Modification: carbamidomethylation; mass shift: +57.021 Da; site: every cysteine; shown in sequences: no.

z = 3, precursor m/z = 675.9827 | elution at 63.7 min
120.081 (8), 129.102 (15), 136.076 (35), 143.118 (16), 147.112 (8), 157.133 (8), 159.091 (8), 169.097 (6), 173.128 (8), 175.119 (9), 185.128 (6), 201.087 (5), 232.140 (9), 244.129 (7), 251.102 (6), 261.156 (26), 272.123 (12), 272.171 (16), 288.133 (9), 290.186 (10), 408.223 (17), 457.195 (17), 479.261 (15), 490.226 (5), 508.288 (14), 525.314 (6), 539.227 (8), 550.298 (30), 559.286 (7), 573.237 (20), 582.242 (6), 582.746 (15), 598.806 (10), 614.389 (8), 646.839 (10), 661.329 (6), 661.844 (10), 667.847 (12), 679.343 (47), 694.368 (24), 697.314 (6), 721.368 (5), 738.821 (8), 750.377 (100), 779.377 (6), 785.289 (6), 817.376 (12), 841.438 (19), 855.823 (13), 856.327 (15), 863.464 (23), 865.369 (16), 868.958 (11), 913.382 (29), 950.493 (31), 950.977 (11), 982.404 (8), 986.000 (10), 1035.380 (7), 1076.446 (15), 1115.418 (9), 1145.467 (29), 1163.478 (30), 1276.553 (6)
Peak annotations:
  147.11 y1 +K
  261.16 y2 +N
  408.22 y3 +F
  479.26 y4 +A
  550.30 y5 +A
  679.34 y6 +E
  750.38 y7 +A
  863.46 y8 +I
  950.49 y9 +S
  697.31 b6
  913.38 b8 +TD
  457.20 b8^2
  1076.45 b9 +Y
  1163.48 b10 +S
  582.24 b10^2
  1276.55 b11 +I
  738.82 b13^2 +AE
  129.10 y1-H2O
  244.13 y2-NH3
  661.33 y6-H2O
  1145.47 b10-H2O
  573.24 b10-H2O^2
  157.13 internal IA-CO
  185.13 internal IA
  201.09 internal AE
  251.10 internal YS
  272.12 internal AEA
  120.08 F immonium
  136.08 Y immonium
Matches:
* KHMNADTDYSIAEAAFNK (99%)
PTMs: none
Chemical formula: C87H132N24O30S
Calculated monoisotopic mass: 2024.9262 Da
Error: +0.0 ppm
Intensity explained: 61%
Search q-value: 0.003
Protein: Maltose/maltodextrin-binding periplasmic protein (malE, P0AEX9)
Taxon: Escherichia coli
Measured neutral mass: 2024.926 Da

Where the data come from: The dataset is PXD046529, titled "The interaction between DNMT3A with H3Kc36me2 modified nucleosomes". Biological source: Homo sapiens. Cross-linking mass spectrometry of recombinant DNMT3A1 (residues 1-427) bound to H3Kc36me2-modified nucleosomes, to map the interfaces between the methyltransferase and the nucleosome. All runs come from one cross-linked complex and are repeat injections or replicates, with no condition groups. Experimental condition: material: recombinant DNMT3A1 (1-427) in complex with H3Kc36me2 nucleosomes; treatment: EDC/sulfo-NHS cross-linking; extract: gel bands above DNMT3A1 1-427, tryptic digest. The proteins had been digested by trypsin. The measurements were made on Orbitrap Fusion Lumos.